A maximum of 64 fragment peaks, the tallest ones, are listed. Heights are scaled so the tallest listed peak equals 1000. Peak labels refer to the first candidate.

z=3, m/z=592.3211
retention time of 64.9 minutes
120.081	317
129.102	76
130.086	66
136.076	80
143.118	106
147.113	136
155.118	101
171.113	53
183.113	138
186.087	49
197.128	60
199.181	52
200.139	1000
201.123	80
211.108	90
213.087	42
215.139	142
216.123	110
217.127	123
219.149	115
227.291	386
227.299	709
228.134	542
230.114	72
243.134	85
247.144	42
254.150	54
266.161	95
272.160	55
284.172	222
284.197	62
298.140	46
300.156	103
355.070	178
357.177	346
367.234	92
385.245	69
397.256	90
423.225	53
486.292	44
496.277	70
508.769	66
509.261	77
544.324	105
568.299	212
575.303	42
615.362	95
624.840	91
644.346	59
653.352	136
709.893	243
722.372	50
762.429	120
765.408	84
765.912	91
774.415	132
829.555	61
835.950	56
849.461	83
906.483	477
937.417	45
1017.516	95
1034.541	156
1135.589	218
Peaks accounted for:
- y(1) +K, 147.113
- y(2) +H, 284.172
- y(3) +I, 397.256
- y(4) +F, 544.324
- y(5) +A, 615.362
- y(6) +F, 762.429
- y(7) +S, 849.461
- y(8) +G, 906.483
- y(9) +Q, 1034.541
- y(10) +T, 1135.589
- y(10) 2+, 568.299
- y(11) 2+ +L, 624.840
- y(12) 2+ +G, 653.352
- y(13) 2+ +L, 709.893
- y(14) 2+ +E, 774.415
- b(2) +NL, 228.134
- b(3) +E, 357.177
- y(1)-H2O, 129.102
- y(1)-NH3, 130.086
- y(2)-H2O, 266.161
- y(9)-NH3, 1017.516
- y(9)-H2O 2+, 508.769
- y(9)-NH3 2+, 509.261
- y(12)-H2O 2+, 644.346
- y(14)-H2O 2+, 765.408
- b(2)-NH3, 211.108
- a(2), 200.139
- int LG-CO, 143.118
- int LG, 171.113
- int QG, 186.087
- int LT-H2O, 197.128
- int LT, 215.139
- int TQ, 230.114
- int LE, 243.134
- int GLT-H2O, 254.150
- int GLT, 272.160
- int LGL, 284.197
- int ELG, 300.156
- int LGLT, 385.245
- F immonium, 120.081
- y(14)-H2O 2+ iso1, 765.912
Peptide: NLELGLTQGSFAFIHK
Assignment confidence: 0.99
Other candidates: none in contention
Modifications: none
Molecular formula: C82H127N21O23
Theoretical neutral mass: 1773.9414 Da
Mass error: +0.1 ppm
Cleavages seen: 14 of 15
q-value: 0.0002
Source protein: Protein Z-dependent protease inhibitor (SERPINA10, Q9UK55)
Observed mass: 1773.941 Da
Residues whose order the peaks leave open: N1-L2

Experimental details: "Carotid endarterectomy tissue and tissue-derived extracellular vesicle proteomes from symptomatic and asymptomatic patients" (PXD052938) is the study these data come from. Biological source: Homo sapiens. Proteins were cut into peptides with trypsin. These are HCD spectra acquired on Orbitrap Exploris 480.